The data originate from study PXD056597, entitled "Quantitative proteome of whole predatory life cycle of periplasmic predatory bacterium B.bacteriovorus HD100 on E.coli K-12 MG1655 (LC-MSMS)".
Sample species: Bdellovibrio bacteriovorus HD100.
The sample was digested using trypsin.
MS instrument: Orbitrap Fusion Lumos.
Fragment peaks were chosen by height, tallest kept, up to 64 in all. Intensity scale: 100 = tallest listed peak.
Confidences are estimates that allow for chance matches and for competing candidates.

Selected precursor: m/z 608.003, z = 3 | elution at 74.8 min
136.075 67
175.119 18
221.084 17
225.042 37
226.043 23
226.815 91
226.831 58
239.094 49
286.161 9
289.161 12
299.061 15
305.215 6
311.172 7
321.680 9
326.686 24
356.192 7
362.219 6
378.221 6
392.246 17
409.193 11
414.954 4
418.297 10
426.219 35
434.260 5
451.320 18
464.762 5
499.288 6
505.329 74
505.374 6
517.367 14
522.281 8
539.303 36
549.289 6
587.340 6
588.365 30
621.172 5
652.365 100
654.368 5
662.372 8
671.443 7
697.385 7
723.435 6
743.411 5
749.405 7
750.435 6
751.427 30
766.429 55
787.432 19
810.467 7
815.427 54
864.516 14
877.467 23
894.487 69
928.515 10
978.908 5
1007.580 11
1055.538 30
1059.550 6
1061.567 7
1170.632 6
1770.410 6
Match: [+304.2071]-SLM[+15.9949]YIQNIIHNR
Probability correct: 0.99
Close rivals: none in contention
Elemental formula: C74[13C]7H133N21[15N]2O22S
Calculated mass: 1820.9892 Da
Bond coverage: 10 of 11
From protein: Uncharacterized protein (Bd3355, Q6MI24)
Residues: 622-633
Protein's organism: Bdellovibrio bacteriovorus
Interpreted peaks: 652.365: b(3), 505.329: b(2), 894.487: y(7), 136.075: immonium Y, 766.429: y(6), 815.427: b(4), 539.303: y(4), 426.219: y(3), 751.427: b(4)-CH4SO, 588.365: b(3)-CH4SO, 877.467: y(7)-NH3, 787.432: a(4), 175.119: y(1), 392.246: b(1), 864.516: b(5)-CH4SO, 289.161: y(2), 409.193: y(3)-NH3, 1007.580: y(8), 928.515: b(5), 522.281: y(4)-NH3, 356.192: internal-IQN, 749.405: y(6)-NH3, 305.215: intact tag